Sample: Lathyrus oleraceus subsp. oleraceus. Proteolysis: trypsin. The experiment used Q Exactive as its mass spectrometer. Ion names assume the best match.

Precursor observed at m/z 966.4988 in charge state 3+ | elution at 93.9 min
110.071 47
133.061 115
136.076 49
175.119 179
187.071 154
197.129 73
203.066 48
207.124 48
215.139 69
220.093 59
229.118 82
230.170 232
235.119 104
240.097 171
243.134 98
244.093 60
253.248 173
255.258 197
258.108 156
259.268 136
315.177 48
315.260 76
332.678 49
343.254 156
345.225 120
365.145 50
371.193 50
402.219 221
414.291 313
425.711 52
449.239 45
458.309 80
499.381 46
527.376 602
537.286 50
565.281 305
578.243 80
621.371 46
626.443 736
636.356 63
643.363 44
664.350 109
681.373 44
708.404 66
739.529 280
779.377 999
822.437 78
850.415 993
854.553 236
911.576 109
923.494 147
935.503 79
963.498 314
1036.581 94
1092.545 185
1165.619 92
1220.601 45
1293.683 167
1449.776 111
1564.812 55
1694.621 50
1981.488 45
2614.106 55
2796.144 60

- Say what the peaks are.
  y1+ +R 175.119, y3+ +GI 345.225, y4+ +L 458.309, y5+ +Y 621.371, y6+ +S 708.404, y8+ +TN 923.494, y9+ +L 1036.581, y10+ +E 1165.619, y11+ +Q 1293.683, y13+ +GV 1449.776, b2+ +[TMT6plex]-GD 402.219, b3+ +Y 565.281, b4+ +V 664.350, b5+ +D 779.377, b6+ +A 850.415, b7+ +I 963.498, b8+ +E 1092.545, b9+ +Q 1220.601, a3+ 537.286, a4+ 636.356, a7+ 935.503, internal-DA 187.071, internal-LT-H2O 197.129, internal-LT 215.139, internal-LD 229.118, internal-EQ-H2O 240.097, internal-IE 243.134, internal-EQ 258.108, internal-NSY 365.145, internal-IEQ 371.193, immonium Y 136.076, tag ion 230.170

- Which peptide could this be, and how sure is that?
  {"[TMT6plex]-GDYVDAIEQLDGVQELTNSYLGIR": 0.99}